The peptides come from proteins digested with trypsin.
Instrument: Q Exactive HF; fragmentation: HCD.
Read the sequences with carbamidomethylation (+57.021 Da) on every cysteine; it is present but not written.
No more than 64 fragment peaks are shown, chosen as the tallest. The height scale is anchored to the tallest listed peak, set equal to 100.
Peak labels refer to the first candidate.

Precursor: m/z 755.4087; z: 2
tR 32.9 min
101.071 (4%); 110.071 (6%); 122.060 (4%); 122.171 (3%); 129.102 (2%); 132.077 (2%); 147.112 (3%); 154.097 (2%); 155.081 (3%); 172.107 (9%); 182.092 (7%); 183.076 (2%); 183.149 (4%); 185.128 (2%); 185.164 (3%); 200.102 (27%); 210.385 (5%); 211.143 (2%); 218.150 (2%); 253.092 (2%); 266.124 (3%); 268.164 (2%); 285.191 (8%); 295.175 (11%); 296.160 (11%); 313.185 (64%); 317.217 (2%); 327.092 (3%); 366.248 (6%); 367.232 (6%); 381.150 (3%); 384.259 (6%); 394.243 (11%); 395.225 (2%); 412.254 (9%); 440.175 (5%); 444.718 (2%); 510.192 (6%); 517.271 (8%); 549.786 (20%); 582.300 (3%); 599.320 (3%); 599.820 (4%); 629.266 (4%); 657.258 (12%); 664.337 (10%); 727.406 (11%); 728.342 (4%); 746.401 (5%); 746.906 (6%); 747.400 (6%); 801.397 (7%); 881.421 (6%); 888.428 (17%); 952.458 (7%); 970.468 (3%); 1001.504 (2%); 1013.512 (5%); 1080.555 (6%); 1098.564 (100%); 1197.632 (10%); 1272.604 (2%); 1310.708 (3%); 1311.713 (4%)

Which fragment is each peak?
y1+ (147.112), y2+ (218.150), y6+ (517.271), y7+ (664.337), y8+ (801.397), y9+ (888.428), y9++ (444.718), y10+ (1001.504), y11+ (1098.564), y11++ (549.786), y12+ (1197.632), y12++ (599.320), y13+ (1310.708), b2+ (200.102), b3+ (313.185), b4+ (412.254), y1-H2O+ (129.102), y11-H2O+ (1080.555), b2-H2O+ (182.092), b2-NH3+ (183.076), b3-H2O+ (295.175), b3-NH3+ (296.160), b4-H2O+ (394.243), b4-NH3+ (395.225), a1+ (101.071), a2+ (172.107), a3+ (285.191), a4+ (384.259), prec-H2O++ (746.401), int(PI-CO) (183.149), int(AL) (185.128), int(PI) (211.143), int(PISHF) (582.300), imm H (110.071), y12++ M+1 (599.820), prec-H2O++ M+1 (746.906), y13+ M+1 (1311.713)

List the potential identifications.
QALVPISHFGGGQAK (confidence 99%)

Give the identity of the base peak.
That peak, m/z 1098.564, is y11+: the last 11 residues (PISHFGGGQAK), charge 1+.